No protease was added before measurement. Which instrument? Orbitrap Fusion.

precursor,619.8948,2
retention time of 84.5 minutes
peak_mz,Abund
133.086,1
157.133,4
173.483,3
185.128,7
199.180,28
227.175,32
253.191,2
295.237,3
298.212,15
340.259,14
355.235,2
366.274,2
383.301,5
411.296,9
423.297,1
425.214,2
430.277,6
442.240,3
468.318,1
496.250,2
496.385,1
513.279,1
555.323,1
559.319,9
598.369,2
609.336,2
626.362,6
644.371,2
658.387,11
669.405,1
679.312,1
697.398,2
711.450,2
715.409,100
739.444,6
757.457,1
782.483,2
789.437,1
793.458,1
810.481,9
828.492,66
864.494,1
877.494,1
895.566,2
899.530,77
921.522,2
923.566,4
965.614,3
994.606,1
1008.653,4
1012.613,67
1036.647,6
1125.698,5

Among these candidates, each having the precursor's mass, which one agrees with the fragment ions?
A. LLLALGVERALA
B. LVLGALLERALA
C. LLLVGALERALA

Which one? A, LLLALGVERALA.

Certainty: near certain, 99%
Ions assigned: 430.277 y4, 559.319 y5, 658.387 y6, 715.409 y7, 828.492 y8, 899.530 y9, 1012.613 y10, 1125.698 y11, 227.175 b2, 340.259 b3, 411.296 b4, 965.614 b9, 1036.647 b10, 185.128 y2-H2O, 697.398 y7-H2O, 810.481 y8-H2O, 994.606 y10-H2O, 199.180 a2, 383.301 a4, 1008.653 a10, 298.212 internal LLA, 355.235 internal LALG, 442.240 internal GVER